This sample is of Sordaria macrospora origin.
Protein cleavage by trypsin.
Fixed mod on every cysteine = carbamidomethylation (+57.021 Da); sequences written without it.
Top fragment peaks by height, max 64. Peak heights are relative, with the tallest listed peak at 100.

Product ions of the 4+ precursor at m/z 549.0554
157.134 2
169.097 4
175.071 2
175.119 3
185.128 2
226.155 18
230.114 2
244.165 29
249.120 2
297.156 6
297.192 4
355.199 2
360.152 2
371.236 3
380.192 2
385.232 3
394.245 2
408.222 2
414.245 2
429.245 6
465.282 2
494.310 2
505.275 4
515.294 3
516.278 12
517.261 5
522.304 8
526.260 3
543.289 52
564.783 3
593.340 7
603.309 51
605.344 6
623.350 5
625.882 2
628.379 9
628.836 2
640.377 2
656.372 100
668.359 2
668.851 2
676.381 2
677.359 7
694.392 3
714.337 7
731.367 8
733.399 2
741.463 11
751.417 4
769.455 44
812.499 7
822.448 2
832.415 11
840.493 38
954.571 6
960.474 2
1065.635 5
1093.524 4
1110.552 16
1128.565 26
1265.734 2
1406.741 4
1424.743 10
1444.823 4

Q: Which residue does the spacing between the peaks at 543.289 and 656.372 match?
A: A gap of 113.083 fits leucine or isoleucine (L/I), residue mass 113.084.

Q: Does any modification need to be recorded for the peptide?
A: No, nothing to report.

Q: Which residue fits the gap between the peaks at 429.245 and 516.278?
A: Taking the difference yields 87.033, in agreement with serine (S), residue mass 87.032.

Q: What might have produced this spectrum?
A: RLSGELIAPKPAQTQSSGQPK
Confidence: 0.99

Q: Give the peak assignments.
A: [(244.17, "y2"), (429.25, "y4"), (516.28, "y5"), (603.31, "y6"), (731.37, "y7"), (832.42, "y8"), (960.47, "y9"), (1128.57, "y11"), (564.78, "y11^2"), (628.84, "y12^2"), (677.36, "y13^2"), (1424.74, "y14"), (414.25, "b4"), (543.29, "b5"), (656.37, "b6"), (769.46, "b7"), (385.23, "b7^2"), (840.49, "b8"), (1065.64, "b10"), (226.16, "y2-18"), (355.20, "y3-17"), (714.34, "y7-17"), (1110.55, "y11-18"), (668.36, "y13-18^2"), (668.85, "y13-17^2"), (1406.74, "y14-18"), (526.26, "b5-17"), (1444.82, "b14-18"), (515.29, "a5"), (628.38, "a6"), (741.46, "a7"), (812.50, "a8"), (157.13, "int IA-28"), (169.10, "int AP"), (175.07, "int SS"), (185.13, "int IA"), (230.11, "int QT"), (297.16, "int PAQ"), (297.19, "int APK"), (360.15, "int QSSG"), (394.25, "int APKP"), (522.30, "int PKPAQ"), (623.35, "int PKPAQT")]

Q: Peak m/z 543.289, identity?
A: That's b5 at m/z 543.289, in other words the first 5 residues (RLSGE), charge 1+.

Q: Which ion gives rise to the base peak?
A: m/z 656.372 corresponds to b6, i.e. the first 6 residues (RLSGEL), charge 1+.